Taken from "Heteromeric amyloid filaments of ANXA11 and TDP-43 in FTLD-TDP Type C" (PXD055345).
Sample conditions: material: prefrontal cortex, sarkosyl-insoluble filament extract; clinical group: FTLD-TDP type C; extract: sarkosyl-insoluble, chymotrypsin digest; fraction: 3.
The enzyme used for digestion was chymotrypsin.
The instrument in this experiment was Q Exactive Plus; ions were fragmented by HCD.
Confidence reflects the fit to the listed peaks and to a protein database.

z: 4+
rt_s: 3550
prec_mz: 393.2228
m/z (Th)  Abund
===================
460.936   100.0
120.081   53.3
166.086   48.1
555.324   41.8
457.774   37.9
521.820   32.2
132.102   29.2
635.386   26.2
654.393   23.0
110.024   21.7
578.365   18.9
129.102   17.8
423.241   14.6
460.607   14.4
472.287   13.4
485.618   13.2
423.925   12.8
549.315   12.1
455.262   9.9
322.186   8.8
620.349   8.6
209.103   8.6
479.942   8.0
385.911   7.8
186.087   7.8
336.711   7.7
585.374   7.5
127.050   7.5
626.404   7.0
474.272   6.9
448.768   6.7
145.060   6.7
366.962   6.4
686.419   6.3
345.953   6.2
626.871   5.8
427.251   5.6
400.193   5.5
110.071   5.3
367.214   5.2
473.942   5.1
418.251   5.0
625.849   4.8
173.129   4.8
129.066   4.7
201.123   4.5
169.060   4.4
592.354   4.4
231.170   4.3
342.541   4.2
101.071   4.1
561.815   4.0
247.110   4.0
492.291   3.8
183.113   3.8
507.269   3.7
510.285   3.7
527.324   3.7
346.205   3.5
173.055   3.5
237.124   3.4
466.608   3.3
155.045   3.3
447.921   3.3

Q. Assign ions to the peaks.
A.
| m/z | ion |
|---|---|
| 132.10 | y1 |
| 231.17 | y2 |
| 336.71 | y5(2+) |
| 457.77 | y7(2+) |
| 521.82 | y8(2+) |
| 578.37 | y9(2+) |
| 385.91 | y9(3+) |
| 635.39 | y10(2+) |
| 423.93 | y10(3+) |
| 466.61 | y11(3+) |
| 485.62 | y12(3+) |
| 173.06 | b2 |
| 448.77 | y7-18(2+) |
| 626.87 | y10-17(2+) |
| 155.05 | b2-18 |
| 145.06 | a2 |
| 101.07 | immonium Q |

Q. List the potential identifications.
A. DGQNLKELRERVL
Certainty: near certain, 99%

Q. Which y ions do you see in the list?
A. y1, y2, y5, y7, y8, y9, y10, y11 and y12.

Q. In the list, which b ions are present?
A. b2.